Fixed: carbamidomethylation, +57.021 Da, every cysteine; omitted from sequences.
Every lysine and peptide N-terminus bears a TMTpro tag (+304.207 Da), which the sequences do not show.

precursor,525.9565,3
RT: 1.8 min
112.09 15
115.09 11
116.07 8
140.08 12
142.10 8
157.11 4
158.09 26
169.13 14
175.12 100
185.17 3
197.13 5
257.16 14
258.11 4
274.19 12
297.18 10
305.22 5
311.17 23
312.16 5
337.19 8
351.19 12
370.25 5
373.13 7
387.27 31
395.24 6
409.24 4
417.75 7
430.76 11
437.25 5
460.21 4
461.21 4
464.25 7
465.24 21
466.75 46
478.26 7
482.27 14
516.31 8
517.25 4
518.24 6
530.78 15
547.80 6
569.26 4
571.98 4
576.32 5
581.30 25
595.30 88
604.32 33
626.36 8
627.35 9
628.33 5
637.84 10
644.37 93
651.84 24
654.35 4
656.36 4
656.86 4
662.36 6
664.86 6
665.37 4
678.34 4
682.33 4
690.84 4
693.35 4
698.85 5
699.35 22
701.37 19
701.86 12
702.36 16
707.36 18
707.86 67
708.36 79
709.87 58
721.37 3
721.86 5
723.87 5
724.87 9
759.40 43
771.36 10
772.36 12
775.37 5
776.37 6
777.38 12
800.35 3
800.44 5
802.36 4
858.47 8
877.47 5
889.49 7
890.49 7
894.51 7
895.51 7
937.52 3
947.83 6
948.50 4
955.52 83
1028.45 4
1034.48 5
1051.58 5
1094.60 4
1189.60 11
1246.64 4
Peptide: CRPVN[Deamidated]QEIVR
Probability correct: 99%
Mods: deamidation on N5
Precursor mass error: -3.0 ppm
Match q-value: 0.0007
Taxon: Homo sapiens
Residues the ladder does not order: none
What each peak is:
immonium R-NH3 112.09
y1-H2O+ 157.11
y1-NH3+ 158.09
int. PV-CO 169.13
y1+ 175.12
int. PV 197.13
y2-NH3+ 257.16
int. QE 258.11
y2+ 274.19
tag ion 305.22
b2++ 311.17
int. PVN[Deamidated] 312.16
b3-NH3++ 351.19
y3-NH3+ 370.25
int. N[Deamidated]QE 373.13
y3+ 387.27
b4++ 409.24
a1+ 437.25
b1+ 465.24
b5++ 466.75
y8++ 478.26
y4+ 516.31
b6++ 530.78
y9-NH3++ 547.80
int. PVN[Deamidated]QE 569.26
b7++ 595.30
b2-NH3+ 604.32
y5-H2O+ 626.36
y5-NH3+ 627.35
y5+ 644.37
b8++ 651.84
b9++ 701.37
y6+ 759.40
b4-NH3+ 800.44
y7+ 858.47
y8-H2O+ 937.52
y8+ 955.52
y9-NH3+ 1094.60
b7+ 1189.60

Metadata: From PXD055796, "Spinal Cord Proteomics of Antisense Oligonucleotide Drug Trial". organism=Homo sapiens. The peptides come from proteins digested with trypsin. Mass spectrometer Orbitrap Astral, fragmentation HCD.